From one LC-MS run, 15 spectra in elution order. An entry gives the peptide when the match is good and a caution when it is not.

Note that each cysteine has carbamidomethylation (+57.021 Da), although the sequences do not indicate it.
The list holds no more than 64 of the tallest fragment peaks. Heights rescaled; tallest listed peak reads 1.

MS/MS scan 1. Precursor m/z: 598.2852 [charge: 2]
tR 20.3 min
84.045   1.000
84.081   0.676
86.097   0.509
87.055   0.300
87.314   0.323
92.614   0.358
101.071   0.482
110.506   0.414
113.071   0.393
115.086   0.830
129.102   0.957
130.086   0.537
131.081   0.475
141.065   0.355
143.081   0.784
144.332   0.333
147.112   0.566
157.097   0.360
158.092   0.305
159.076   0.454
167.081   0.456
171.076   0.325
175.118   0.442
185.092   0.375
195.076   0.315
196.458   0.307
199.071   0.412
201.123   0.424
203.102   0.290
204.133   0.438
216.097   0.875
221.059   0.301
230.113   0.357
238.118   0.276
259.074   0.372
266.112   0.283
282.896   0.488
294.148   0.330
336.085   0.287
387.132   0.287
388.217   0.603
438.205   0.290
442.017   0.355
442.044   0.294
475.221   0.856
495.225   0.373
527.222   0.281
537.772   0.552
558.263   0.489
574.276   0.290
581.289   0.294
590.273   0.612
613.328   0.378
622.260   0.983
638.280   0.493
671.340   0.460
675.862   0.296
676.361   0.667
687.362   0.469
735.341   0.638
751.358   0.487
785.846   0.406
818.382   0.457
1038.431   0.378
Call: TNTQLTNEM(ox)K - probable, 90%
Molecular formula: C47H82N14O20S
Neutral mass: 1194.556 Da
Annotated peaks:
ion	m/z
y1+	147.112
y2+	294.148
y5+	638.280
y6+	751.358
b2+	216.097
y1-H2O+	129.102
y1-NH3+	130.086
y6-CH4SO+	687.362
b2-NH3+	199.071
E-H2O immonium	84.045
K-NH3 immonium	84.081
L/I immonium	86.097
N immonium	87.055
Q immonium	101.071

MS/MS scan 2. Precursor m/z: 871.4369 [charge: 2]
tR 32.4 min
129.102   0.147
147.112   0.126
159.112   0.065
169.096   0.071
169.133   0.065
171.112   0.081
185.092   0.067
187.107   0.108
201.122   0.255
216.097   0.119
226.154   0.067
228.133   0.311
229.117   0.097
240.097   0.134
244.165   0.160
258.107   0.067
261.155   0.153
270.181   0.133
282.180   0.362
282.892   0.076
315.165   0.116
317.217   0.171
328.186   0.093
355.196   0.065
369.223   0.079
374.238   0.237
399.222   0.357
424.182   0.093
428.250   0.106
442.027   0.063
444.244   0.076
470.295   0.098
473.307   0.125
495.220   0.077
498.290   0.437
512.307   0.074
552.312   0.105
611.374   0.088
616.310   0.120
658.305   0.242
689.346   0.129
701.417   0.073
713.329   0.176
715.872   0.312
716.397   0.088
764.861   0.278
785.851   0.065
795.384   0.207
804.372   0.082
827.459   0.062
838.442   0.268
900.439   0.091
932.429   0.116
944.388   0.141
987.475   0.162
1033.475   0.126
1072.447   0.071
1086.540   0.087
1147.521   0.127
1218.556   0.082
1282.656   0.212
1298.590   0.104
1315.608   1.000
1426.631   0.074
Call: EQTTPVVSPSQGSPEAK - probable, 90%
Molecular formula: C73H120N20O29
Neutral mass: 1740.859 Da
Annotated peaks:
ion	m/z
y1+	147.112
y4+	444.244
y9+	900.439
y10+	987.475
y11+	1086.540
y13+	1282.656
b2+	258.107
y1-H2O+	129.102
y2-NH3+	201.122
b2-H2O+	240.097

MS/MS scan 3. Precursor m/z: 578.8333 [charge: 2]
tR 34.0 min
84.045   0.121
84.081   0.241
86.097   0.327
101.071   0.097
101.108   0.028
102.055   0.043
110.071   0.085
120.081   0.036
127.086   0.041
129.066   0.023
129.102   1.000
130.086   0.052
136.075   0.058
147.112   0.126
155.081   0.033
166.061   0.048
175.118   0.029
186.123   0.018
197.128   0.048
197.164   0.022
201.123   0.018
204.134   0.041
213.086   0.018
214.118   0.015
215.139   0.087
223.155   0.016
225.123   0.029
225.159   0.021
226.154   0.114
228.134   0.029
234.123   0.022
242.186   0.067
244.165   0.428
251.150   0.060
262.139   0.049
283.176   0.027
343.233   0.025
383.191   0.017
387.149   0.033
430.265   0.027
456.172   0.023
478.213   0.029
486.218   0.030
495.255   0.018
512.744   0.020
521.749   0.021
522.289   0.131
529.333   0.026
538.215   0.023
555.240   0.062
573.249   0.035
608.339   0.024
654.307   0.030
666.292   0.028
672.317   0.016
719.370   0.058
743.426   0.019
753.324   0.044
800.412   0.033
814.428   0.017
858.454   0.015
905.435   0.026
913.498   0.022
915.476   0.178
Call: LKGDVDVSVPK - secure, 99%
Molecular formula: C51H89N13O17
Neutral mass: 1155.652 Da
Annotated peaks:
ion	m/z
y1+	147.112
y2+	244.165
y3+	343.233
y4+	430.265
y5+	529.333
y7+	743.426
y8+	858.454
y9+	915.476
y10++	522.289
b2+	242.186
b8+	814.428
b9+	913.498
y1-H2O+	129.102
y1-NH3+	130.086
y2-H2O+	226.154
b2-NH3+	225.159
internal GDVD	387.149
K-NH3 immonium	84.081
L/I immonium	86.097
K immonium	101.108

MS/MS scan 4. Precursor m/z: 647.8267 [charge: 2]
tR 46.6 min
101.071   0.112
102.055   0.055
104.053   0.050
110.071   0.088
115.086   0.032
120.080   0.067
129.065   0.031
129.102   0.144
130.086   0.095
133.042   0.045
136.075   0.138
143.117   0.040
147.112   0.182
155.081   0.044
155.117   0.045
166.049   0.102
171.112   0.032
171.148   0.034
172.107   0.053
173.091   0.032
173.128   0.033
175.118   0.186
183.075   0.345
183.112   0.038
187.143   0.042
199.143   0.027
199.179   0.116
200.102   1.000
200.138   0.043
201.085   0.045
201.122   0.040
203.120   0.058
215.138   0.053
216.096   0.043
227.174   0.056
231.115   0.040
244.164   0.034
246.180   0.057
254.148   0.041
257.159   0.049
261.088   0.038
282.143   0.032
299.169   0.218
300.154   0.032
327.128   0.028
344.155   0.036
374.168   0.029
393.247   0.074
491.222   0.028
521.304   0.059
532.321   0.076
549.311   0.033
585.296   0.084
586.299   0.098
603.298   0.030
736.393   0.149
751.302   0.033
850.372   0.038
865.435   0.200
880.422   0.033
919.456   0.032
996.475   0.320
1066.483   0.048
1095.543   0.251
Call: AQVMESQQFVK - secure, 99%
Molecular formula: C56H91N15O18S
Neutral mass: 1293.639 Da
Annotated peaks:
ion	m/z
y1+	147.112
y2+	246.180
y3+	393.247
y4+	521.304
y6+	736.393
y7+	865.435
y8+	996.475
y9+	1095.543
b2+	200.102
b3+	299.169
y1-H2O+	129.102
y1-NH3+	130.086
y10-H2O++	603.298
b2-NH3+	183.075
b3-NH3+	282.143
a2+	172.107
internal VM-CO	203.120
internal SQ	216.096
internal VM	231.115
internal ME	261.088
internal SQQ	344.155
internal SQQF	491.222
Q immonium	101.071
E immonium	102.055
M immonium	104.053
F immonium	120.080

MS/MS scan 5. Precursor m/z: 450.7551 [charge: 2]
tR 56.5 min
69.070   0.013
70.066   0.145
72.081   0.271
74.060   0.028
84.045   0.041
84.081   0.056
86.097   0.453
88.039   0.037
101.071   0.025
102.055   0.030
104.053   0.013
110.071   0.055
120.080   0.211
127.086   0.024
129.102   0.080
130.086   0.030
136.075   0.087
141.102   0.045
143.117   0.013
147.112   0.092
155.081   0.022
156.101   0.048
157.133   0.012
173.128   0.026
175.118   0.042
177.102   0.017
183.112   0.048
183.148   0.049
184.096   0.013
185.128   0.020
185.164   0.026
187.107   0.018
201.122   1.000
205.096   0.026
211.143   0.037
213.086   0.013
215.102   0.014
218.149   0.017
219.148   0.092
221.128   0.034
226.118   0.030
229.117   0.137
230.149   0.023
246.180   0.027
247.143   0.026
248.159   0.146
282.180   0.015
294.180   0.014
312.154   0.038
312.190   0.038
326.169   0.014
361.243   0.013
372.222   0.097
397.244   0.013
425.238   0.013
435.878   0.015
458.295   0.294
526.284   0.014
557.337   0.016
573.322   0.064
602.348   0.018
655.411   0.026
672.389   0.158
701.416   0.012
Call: DIVDPITK - secure, 99%
Molecular formula: C40H69N9O14
Neutral mass: 899.496 Da
Annotated peaks:
ion	m/z
y1+	147.112
y2+	248.159
y3+	361.243
y4+	458.295
y5+	573.322
y6+	672.389
b2+	229.117
y1-H2O+	129.102
y1-NH3+	130.086
y2-H2O+	230.149
a1+	88.039
a2+	201.122
internal PI-CO	183.148
internal VD-CO	187.107
internal PI	211.143
internal DP	213.086
internal VD	215.102
internal PIT-H2O	294.180
internal VDP	312.154
internal PIT	312.190
internal DPI	326.169
internal IVDP	425.238
P immonium	70.066
V immonium	72.081
T immonium	74.060
K-NH3 immonium	84.081
L/I immonium	86.097

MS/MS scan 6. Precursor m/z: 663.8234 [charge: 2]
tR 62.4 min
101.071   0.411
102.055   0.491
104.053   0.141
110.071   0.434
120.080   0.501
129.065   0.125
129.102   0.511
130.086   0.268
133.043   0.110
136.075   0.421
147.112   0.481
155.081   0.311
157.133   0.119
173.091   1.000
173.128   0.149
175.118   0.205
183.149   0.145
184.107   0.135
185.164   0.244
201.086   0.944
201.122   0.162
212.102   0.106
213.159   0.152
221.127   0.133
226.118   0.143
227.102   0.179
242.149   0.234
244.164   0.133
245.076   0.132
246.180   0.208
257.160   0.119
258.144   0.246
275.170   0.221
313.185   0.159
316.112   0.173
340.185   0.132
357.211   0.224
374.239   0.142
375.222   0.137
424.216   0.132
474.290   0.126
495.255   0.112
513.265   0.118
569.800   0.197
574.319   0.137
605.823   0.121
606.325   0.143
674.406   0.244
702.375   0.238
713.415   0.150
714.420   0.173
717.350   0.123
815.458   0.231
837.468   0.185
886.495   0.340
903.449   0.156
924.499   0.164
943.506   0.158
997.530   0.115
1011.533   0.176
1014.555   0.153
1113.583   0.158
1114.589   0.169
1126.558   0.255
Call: AEDSSYSLVEVK - secure, 99%
Molecular formula: C57H91N13O23
Neutral mass: 1325.632 Da
Annotated peaks:
ion	m/z
y1+	147.112
y2+	246.180
y3+	375.222
y4+	474.290
y6+	674.406
y7+	837.468
y8+	924.499
y9+	1011.533
y10+	1126.558
b2+	201.086
b3+	316.112
y1-H2O+	129.102
y1-NH3+	130.086
y3-H2O+	357.211
a2+	173.091
E immonium	102.055
Y immonium	136.075
Probable second peptide in the scan: EAIQAIQAEVQK (2+), giving y2+ 275.170, y3+ 374.239, b5+ 513.265, y5+ 574.319, y6+ 702.375, y7+ 815.458, y8+ 886.495, y9+ 1014.555

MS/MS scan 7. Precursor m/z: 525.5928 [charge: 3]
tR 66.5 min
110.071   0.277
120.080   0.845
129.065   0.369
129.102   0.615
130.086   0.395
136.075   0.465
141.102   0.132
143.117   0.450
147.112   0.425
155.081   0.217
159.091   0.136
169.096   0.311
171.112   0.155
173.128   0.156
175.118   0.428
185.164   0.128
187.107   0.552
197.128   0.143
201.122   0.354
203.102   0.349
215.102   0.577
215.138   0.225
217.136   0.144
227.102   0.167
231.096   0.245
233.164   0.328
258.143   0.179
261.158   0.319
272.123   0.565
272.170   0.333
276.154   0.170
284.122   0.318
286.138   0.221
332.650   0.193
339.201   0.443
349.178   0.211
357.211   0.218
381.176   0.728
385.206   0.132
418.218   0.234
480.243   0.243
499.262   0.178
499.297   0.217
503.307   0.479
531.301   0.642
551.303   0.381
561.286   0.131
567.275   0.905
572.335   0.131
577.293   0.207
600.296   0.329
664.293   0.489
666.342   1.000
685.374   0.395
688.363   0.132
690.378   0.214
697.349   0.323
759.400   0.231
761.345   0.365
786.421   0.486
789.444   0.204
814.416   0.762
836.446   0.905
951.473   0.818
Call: RFNLPGEPPESM(ox)GK - secure, 99%
Molecular formula: C68H107N19O22S
Neutral mass: 1573.757 Da
Annotated peaks:
ion	m/z
y1+	147.112
y5++	284.122
y6+	664.293
y6++	332.650
y7+	761.345
y7++	381.176
b3+	418.218
b4+	531.301
b6+	685.374
b7+	814.416
y1-H2O+	129.102
y1-NH3+	130.086
y2-NH3+	187.107
y6-CH4SO+	600.296
y7-CH4SO+	697.349
y7-CH4SO++	349.178
a4+	503.307
a7+	786.421
F immonium	120.080
Probable second peptide in the scan: VDGLVSGFEK (2+), giving b2+ 215.102, b3+ 272.123, y2+ 276.154, b4+ 385.206, y4+ 480.243, y5+ 567.275, y6+ 666.342, y8+ 836.446, y9+ 951.473

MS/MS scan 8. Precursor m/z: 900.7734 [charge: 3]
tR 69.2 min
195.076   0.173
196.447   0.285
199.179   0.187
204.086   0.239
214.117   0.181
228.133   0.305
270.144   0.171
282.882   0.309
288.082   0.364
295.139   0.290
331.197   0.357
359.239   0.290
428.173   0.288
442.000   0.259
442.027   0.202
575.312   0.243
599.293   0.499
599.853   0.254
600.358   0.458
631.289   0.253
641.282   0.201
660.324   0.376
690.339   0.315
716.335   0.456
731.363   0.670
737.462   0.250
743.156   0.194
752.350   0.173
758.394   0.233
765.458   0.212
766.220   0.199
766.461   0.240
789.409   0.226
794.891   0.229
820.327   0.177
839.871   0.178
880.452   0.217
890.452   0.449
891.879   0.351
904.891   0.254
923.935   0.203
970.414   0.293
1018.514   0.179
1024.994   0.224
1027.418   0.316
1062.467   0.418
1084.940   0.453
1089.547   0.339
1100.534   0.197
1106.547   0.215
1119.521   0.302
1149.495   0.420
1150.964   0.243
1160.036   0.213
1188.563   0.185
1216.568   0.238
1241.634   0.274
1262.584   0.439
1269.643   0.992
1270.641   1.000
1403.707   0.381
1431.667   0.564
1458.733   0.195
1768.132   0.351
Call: DRLGPLLSSNSEPSQDSSVASQNPSK - uncertain, 60%
Neutral mass: 2699.298 Da
Annotated peaks:
ion	m/z
y3+	331.197
y6+	660.324
y7+	731.363
y11+	1119.521
y14+	1431.667
y14++	716.335
b7+	765.458
b12+	1269.643
y4-H2O++	214.117
a7+	737.462
a12+	1241.634
internal NSEP	428.173
b12+ isotope	1270.641

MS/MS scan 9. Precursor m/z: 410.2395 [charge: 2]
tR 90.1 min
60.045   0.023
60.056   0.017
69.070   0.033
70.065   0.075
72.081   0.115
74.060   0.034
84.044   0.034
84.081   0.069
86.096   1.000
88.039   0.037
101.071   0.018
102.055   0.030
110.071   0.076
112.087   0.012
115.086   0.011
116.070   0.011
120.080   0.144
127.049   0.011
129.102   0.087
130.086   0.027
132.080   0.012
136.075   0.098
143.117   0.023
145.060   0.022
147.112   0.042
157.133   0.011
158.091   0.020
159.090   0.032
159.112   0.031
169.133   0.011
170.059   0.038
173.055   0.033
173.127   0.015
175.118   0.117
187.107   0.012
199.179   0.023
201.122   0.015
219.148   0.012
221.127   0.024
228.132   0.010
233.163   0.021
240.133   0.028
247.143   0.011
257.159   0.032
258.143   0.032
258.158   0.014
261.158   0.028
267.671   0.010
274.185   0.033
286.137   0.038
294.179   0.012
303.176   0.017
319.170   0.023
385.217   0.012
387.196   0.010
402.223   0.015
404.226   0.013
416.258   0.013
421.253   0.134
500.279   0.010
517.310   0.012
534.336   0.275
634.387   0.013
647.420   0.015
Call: DGILFVR - secure, 99%
Molecular formula: C38H62N10O10
Neutral mass: 818.464 Da
Annotated peaks:
ion	m/z
y1+	175.118
y2+	274.185
y3+	421.253
y4+	534.336
y4++	267.671
y5+	647.420
b2+	173.055
b3+	286.137
y1-NH3+	158.091
y2-NH3+	257.159
y3-NH3+	404.226
y4-NH3+	517.310
a1+	88.039
a2+	145.060
a3+	258.143
internal FV-CO	219.148
internal LF-CO	233.163
internal FV	247.143
internal LF	261.158
V immonium	72.081
L/I immonium	86.096
R-NH3 immonium	112.087
F immonium	120.080

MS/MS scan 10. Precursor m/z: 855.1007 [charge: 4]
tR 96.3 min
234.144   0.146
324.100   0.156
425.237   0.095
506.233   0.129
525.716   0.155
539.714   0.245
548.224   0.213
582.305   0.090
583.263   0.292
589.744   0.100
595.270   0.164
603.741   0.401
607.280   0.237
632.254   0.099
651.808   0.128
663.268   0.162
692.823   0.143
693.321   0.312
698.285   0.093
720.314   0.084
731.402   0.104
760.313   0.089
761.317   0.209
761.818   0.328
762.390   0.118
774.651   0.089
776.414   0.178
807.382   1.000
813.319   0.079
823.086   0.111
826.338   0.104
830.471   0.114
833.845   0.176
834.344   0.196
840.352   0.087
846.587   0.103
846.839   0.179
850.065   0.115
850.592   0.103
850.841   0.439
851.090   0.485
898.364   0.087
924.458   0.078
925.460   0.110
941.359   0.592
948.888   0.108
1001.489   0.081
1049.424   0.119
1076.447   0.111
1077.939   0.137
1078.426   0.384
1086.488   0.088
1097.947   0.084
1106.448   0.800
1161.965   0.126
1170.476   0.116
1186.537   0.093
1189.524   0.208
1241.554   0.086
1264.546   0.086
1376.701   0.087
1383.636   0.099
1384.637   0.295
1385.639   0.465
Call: EFRDDYDHQGGGGSTEFGSSGFRDDDYMGGR - probable, 90%
Molecular formula: C142H197N43O55S
Neutral mass: 3416.374 Da
Annotated peaks:
ion	m/z
y5+	583.263
y6+	698.285
y7+	813.319
y14++	760.313
y15++	833.845
y16++	898.364
y17++	948.888
y20++	1049.424
y21++	1077.939
y22++	1106.448
y23++	1170.476
b5+	663.268
b6+	826.338
b7+	941.359
b8+	1078.426
b8++	539.714
b9++	603.741
b10++	632.254
y22-NH3++	1097.947
y23-NH3++	1161.965
p-H2O++++	850.592
p-NH3++++	850.841
y15++ isotope	834.344
p-NH3++++ isotope	851.090
Probable second peptide in the scan: RSFDTPPPPMDEGHDFYQTISK (3+), giving y2+ 234.144, b4+ 506.233, b5+ 607.280, y8+ 1001.489, b11+ 1241.554

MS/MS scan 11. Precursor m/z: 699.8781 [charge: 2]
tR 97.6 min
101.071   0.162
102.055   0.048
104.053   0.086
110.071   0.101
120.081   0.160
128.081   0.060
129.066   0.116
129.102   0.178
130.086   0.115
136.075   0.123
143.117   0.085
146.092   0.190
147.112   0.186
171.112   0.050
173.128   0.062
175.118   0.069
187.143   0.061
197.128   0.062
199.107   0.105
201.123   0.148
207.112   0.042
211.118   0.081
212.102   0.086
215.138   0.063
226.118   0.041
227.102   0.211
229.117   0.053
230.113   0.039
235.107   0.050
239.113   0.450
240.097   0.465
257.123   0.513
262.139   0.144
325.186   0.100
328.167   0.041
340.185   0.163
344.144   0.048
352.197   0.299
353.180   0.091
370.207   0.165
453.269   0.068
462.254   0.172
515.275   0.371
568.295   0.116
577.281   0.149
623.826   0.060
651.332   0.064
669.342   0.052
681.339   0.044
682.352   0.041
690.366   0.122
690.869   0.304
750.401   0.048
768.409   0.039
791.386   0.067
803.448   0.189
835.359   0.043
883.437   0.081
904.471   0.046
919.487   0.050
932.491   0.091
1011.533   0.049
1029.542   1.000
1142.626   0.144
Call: QQIPELLDTVDK - secure, 98%
Molecular formula: C61H103N15O22
Neutral mass: 1397.742 Da
Annotated peaks:
ion	m/z
y1+	147.112
y2+	262.139
y4+	462.254
y5+	577.281
y6+	690.366
y7+	803.448
y8+	932.491
y9+	1029.542
y9++	515.275
y10+	1142.626
b2+	257.123
b3+	370.207
y1-H2O+	129.102
y1-NH3+	130.086
y9-H2O+	1011.533
b2-H2O+	239.113
b2-NH3+	240.097
b3-H2O+	352.197
b3-NH3+	353.180
b8-H2O+	919.487
a1+	101.071
p-H2O++	690.869
internal TV-CO	173.128
internal PE-CO	199.107
internal TV	201.123
internal PE	227.102
internal LD	229.117
internal IPE	340.185
internal IPEL	453.269
internal PELLD	568.295
internal PELLDT	669.342
E immonium	102.055

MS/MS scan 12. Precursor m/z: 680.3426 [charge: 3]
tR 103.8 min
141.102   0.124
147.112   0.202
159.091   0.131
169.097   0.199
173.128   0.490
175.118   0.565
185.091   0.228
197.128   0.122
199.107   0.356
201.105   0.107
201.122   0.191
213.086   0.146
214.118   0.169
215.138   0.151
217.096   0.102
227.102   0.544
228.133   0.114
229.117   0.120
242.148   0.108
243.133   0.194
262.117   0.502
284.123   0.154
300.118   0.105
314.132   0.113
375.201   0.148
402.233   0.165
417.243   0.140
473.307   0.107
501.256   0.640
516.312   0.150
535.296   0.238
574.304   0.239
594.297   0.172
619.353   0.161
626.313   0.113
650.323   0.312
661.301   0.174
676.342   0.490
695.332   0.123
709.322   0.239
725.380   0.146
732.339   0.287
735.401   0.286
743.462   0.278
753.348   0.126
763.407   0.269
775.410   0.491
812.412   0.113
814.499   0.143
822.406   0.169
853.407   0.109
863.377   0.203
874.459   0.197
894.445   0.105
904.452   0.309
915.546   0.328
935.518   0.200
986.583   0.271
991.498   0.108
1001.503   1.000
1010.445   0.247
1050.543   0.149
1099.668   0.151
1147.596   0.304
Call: GPTEQLVSPEPEVCVLER - secure, 99%
Molecular formula: C87H143N23O31S
Neutral mass: 2038.006 Da
Annotated peaks:
ion	m/z
y1+	175.118
y3+	417.243
y4+	516.312
y5+	676.342
y6+	775.410
y7+	904.452
y8+	1001.503
y8++	501.256
y17++	991.498
b6+	626.313
b7+	725.380
b8+	812.412
a3+	228.133
internal SPE	314.132
Probable second peptide in the scan: SIPLHNETQRPCTSTPMIDNFVR (4+), giving b2+ 201.122, y4+ 535.296, y5+ 650.323, y6+ 763.407, y7+ 894.445

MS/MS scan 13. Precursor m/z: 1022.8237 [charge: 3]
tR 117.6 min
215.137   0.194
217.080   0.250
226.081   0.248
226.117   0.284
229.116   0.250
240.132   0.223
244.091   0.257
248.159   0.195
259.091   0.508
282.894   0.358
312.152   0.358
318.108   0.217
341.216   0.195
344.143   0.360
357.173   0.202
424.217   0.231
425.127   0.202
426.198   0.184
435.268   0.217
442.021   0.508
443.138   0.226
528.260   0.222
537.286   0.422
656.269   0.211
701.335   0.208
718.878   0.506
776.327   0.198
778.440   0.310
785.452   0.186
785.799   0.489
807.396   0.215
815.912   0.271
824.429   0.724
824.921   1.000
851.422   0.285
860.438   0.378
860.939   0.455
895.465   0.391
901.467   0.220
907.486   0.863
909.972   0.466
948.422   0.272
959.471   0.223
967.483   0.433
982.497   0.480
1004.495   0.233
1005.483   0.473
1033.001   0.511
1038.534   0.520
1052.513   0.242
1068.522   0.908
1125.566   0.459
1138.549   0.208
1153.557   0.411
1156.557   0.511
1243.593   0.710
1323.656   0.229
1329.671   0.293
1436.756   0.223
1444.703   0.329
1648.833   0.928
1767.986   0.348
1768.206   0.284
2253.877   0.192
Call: EEVEDSELAMDVAPDLGIDHNATAVAAQR - probable, 90%
Molecular formula: C127H204N36O50S
Neutral mass: 3065.449 Da
Annotated peaks:
ion	m/z
y9+	901.467
y10+	1038.534
y11+	1153.557
y13+	1323.656
y14+	1436.756
y14++	718.878
y16+	1648.833
y16++	824.921
y17++	860.438
y18++	909.972
y19++	967.483
y20++	1033.001
y21++	1068.522
b2+	259.091
y16-H2O++	815.912
y17-H2O++	851.422
internal AMD	318.108
internal VED	344.143
y17++ isotope	860.939

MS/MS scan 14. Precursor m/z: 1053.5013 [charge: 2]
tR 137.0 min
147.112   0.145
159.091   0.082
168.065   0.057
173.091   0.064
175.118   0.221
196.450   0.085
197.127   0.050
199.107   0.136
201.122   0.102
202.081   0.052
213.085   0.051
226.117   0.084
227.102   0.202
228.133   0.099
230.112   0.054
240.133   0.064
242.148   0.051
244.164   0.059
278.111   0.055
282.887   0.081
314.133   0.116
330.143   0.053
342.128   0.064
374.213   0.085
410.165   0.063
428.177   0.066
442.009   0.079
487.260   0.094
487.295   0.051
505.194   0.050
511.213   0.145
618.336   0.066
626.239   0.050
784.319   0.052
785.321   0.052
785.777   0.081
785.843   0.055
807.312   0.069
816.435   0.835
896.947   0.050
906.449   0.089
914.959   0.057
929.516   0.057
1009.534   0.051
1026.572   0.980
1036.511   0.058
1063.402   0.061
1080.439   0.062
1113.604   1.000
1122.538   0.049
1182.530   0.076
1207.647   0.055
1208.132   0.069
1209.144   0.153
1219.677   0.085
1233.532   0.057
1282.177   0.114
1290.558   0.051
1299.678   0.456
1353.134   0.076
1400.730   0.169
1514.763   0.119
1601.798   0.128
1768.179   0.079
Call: YDPESNTWSPIPTMLQAR - secure, 99%
Molecular formula: C93H140N24O30S
Neutral mass: 2104.988 Da
Annotated peaks:
ion	m/z
y1+	175.118
y3+	374.213
y4+	487.295
y5+	618.336
y7+	816.435
y8+	929.516
y9+	1026.572
y10+	1113.604
y11+	1299.678
y12+	1400.730
y13+	1514.763
y14+	1601.798
b4+	505.194
b7+	807.312
b11+	1290.558
b9-NH3+	1063.402
internal PT	199.107
internal SN	202.081
internal DP	213.085
internal PE	227.102
internal LQ	242.148
internal PES	314.133
internal DPE	342.128
internal PESN	428.177
W immonium	159.091

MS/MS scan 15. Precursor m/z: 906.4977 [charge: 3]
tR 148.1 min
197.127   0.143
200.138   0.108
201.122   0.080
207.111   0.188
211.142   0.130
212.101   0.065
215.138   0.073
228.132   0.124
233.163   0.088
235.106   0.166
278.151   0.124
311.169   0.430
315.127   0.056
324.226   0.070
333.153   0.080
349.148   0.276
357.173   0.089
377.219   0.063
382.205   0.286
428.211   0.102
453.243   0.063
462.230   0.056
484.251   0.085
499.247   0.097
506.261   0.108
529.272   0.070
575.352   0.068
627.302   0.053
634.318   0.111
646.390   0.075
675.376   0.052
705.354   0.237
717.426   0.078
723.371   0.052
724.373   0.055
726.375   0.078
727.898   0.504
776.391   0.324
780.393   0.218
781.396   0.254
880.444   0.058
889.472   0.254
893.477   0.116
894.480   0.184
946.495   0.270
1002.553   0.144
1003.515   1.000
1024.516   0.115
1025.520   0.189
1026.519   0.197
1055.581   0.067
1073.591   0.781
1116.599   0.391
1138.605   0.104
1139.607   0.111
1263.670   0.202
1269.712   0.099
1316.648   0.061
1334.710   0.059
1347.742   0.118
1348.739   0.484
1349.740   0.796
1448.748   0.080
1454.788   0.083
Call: KLSFVAAGDLAPVNAFIGGLAAQEVMK - secure, 99%
Molecular formula: C124H201N31O35S
Neutral mass: 2716.471 Da
Annotated peaks:
ion	m/z
y2+	278.151
y3+	377.219
y4+	506.261
y5+	634.318
y6+	705.354
y7+	776.391
y9+	946.495
y10+	1003.515
y11+	1116.599
y12+	1263.670
y13+	1334.710
y14+	1448.748
b5+	575.352
b6+	646.390
b7+	717.426
b9+	889.472
b10+	1002.553
b11+	1073.591
b13+	1269.712
b15+	1454.788
b15++	727.898
b11-H2O+	1055.581
internal PV	197.127
internal LS	201.122
internal SF-CO	207.111
internal IGG	228.132
internal SF	235.106
internal PVN	311.169
internal AAGD	315.127
internal NAF	333.153
internal QEV	357.173
internal APVN	382.205
internal AQEV	428.211
internal PVNAF	529.272

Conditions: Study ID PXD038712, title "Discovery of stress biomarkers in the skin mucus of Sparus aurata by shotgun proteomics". Sample: Sparus aurata. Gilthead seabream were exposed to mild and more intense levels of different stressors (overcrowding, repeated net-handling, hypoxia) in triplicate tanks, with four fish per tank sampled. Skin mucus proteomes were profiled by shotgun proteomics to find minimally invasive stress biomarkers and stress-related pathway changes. The sample: material: skin mucus; treatment: hypoxia. enzyme=trypsin. Acquisition was done on Q Exactive.